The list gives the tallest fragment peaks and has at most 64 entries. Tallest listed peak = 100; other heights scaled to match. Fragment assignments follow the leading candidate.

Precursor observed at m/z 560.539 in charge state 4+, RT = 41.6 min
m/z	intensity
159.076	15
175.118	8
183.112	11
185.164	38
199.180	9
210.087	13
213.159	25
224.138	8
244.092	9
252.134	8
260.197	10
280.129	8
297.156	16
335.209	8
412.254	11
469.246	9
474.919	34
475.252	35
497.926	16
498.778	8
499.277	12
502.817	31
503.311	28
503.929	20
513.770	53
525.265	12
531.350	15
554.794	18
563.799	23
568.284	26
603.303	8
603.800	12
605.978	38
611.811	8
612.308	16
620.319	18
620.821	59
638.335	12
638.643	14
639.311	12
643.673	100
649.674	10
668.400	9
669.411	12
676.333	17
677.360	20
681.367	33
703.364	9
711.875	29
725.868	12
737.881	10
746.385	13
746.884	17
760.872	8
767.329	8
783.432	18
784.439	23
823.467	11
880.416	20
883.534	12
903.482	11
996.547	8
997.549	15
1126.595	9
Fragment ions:
ion	m/z
y1	175.118
a2	185.164
b2	213.159
b8++	499.277
b9-H2O++	554.794
b9++	563.799
y16+++	676.333
b7	883.534
b8	997.549
b9	1126.595
Leading candidate: IVRC(cam)IIQNEVWMPPPAC(cam)R, probability 90%
Calculated monoisotopic mass: 2238.1224 Da; Share of listed intensity explained: 15%; Cleavages seen: 5 of 17; From protein: RELT-like 2 (Rell2, E9Q872); Protein's organism: Mus musculus; Observed mass: 2238.127 Da; Order not shown by the fragments: I1-V2, R3-Q7, V10-C17

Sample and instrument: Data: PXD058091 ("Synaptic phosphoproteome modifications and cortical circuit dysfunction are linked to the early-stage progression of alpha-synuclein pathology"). Origin (species): Mus musculus. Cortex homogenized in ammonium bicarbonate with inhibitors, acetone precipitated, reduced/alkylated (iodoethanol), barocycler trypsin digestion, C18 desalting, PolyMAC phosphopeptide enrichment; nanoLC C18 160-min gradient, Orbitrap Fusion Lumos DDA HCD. Experimental condition: strain: C57; material: sensorimotor cortex homogenate; treatment: alpha-synuclein preformed fibrils; time: 3 months post-injection; extract: phosphopeptide enrichment (PolyMAC). Peptides were produced with trypsin as the protease. Instrument = Orbitrap Fusion Lumos; fragmentation = HCD.